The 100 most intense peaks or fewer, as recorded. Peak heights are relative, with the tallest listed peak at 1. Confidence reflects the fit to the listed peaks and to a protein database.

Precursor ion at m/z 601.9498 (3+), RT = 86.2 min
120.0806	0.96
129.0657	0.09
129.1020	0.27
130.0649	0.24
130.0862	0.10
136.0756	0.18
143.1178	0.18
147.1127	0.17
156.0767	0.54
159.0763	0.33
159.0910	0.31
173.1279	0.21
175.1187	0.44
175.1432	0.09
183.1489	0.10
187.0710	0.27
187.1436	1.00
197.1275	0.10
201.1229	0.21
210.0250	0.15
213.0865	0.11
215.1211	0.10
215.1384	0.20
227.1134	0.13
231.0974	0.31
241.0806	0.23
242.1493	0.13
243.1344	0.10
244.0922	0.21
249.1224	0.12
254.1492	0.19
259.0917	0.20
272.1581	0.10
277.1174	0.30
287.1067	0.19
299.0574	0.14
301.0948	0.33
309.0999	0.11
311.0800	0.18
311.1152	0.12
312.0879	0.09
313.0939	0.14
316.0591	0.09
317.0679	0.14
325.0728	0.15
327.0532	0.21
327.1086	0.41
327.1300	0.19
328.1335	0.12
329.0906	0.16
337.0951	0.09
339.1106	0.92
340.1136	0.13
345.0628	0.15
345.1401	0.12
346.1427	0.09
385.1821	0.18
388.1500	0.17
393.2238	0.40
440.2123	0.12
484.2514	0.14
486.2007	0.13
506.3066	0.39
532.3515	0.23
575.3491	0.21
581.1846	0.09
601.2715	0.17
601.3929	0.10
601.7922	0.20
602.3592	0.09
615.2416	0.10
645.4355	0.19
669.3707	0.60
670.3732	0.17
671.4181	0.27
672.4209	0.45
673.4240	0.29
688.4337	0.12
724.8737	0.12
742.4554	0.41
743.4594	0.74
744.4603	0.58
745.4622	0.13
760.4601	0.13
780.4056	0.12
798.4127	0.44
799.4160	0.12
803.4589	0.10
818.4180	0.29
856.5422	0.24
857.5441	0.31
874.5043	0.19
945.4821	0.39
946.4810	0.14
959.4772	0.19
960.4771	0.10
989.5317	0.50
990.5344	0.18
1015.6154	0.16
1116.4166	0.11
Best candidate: M[+15.9949]E[-18.0106]VQEQEEDISSLIR (30%); M[+15.9949]EVQE[-18.0106]QEEDISSLIR (10%); something unlisted (60%)
Same sequence; the site is what is uncertain.
Matched peaks (first sequence): 175.1187: y1, 486.2007: b4, 575.3491: y5, 615.2416: b5, 688.4337: y6, 803.4589: y7, 1116.4166: b9

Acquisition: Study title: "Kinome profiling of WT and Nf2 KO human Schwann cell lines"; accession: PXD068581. The specimen is from Homo sapiens. Digestion enzyme: trypsin. MS instrument: Q Exactive HF | fragmentation: HCD.